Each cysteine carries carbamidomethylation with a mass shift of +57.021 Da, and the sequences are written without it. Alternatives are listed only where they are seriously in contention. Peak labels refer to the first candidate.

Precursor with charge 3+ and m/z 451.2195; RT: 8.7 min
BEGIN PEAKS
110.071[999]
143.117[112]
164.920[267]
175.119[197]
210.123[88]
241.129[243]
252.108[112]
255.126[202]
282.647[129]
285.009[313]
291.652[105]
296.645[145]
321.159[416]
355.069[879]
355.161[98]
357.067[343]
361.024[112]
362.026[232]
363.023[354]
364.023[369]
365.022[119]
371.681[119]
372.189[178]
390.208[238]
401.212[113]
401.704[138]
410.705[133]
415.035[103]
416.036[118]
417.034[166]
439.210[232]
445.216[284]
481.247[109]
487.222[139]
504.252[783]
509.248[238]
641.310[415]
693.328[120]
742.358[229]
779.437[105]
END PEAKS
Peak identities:
m/z 175.119: y1
m/z 390.208: y3
m/z 504.252: y4
m/z 641.310: y5
m/z 321.159: y5^2+
m/z 742.358: y6
m/z 371.681: y6^2+
m/z 372.189: b3
m/z 509.248: b4
m/z 255.126: b4^2+
m/z 487.222: y4-17
m/z 355.161: b3-17
m/z 296.645: b5-18^2+
m/z 693.328: b6-18
m/z 481.247: a4
m/z 445.216: precursor-18^3+
m/z 252.108: internal-NH
m/z 110.071: immonium H
Potential peptides:
- [Acetyl]-SKNHTTHNQSR | almost certain, 99%
Bonds covered: 7 of 10 | Protein: Large ribosomal subunit protein eL29 (RPL29, P47914) | Protein positions: 4-14 | Order not shown by the fragments: S1-N3, Q9-S10

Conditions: Sample from Homo sapiens. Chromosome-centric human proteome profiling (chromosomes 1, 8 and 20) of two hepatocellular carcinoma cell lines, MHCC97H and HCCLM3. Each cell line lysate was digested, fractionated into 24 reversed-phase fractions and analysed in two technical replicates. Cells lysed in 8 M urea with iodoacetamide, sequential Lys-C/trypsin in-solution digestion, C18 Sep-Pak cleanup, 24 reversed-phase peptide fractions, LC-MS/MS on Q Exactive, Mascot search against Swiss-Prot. The sample: run type: fraction series; strain: MHCC97H; material: cells; health: hepatocellular carcinoma; method: Q Exactive, data-dependent LC-MS/MS. Fragmentation method: HCD.